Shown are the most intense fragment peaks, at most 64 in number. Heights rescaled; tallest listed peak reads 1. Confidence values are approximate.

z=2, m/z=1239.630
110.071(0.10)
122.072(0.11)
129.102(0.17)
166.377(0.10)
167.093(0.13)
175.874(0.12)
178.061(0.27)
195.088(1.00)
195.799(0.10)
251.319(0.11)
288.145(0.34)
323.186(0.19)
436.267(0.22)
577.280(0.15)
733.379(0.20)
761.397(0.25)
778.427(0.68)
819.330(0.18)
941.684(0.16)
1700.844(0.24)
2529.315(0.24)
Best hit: GHKIENVPEMPLVVSDSAEAVEK
Estimated confidence: 60%
Other candidates: none found
Neutral mass: 2477.245 Da
What each peak is:
* 110.071 = H immonium
* 129.102 = y1-H2O
* 167.093 = a2
* 195.088 = b2
* 323.186 = b3
* 436.267 = b4
* 733.379 = y7
* 761.397 = b7-NH3
* 778.427 = b7
* 1700.844 = y16

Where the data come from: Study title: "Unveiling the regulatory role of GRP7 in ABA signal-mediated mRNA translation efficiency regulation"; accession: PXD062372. Sample organism: Arabidopsis thaliana. The proteins underwent trypsin digestion. Fragmentation = HCD.